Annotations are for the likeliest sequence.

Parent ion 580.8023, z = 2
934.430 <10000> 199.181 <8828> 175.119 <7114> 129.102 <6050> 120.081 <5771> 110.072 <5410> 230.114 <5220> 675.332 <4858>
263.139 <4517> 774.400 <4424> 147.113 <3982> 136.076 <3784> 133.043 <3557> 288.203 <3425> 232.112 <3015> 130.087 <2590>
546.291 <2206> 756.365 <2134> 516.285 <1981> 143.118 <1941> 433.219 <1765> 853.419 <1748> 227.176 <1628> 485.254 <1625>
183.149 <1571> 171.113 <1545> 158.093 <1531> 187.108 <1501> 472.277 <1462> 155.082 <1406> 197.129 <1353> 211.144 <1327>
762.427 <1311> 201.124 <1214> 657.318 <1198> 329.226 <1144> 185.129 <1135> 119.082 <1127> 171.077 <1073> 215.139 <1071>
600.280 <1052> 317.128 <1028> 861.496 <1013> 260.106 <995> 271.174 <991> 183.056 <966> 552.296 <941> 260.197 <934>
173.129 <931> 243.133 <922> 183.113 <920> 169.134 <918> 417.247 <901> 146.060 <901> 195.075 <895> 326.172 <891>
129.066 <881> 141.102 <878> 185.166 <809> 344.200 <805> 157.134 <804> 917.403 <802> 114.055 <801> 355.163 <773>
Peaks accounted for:
175.119	y1
288.203	y2
417.247	y3
546.291	y4
675.332	y5
774.400	y6
934.430	y7
227.176	b2
158.093	y1-NH3
271.174	y2-NH3
657.318	y5-H2O
917.403	y7-NH3
199.181	a2
133.043	imm(C(cam))
Putative peptide: LIC[+57.0215]VEEELR
Probability: 0.99
Formula: C49H85N13O17S; Backbone bonds with an ion: 7 of 8; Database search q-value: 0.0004; Order not fixed by the main ion series: none

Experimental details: Species listed for the study: Spodoptera frugiperda and Trichoplusia ni. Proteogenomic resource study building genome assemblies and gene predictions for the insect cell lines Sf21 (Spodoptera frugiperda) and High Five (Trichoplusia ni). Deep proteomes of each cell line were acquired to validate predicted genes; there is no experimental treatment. Protease: trypsin. The software merged each recognised isotope cluster into one peak at charge 1.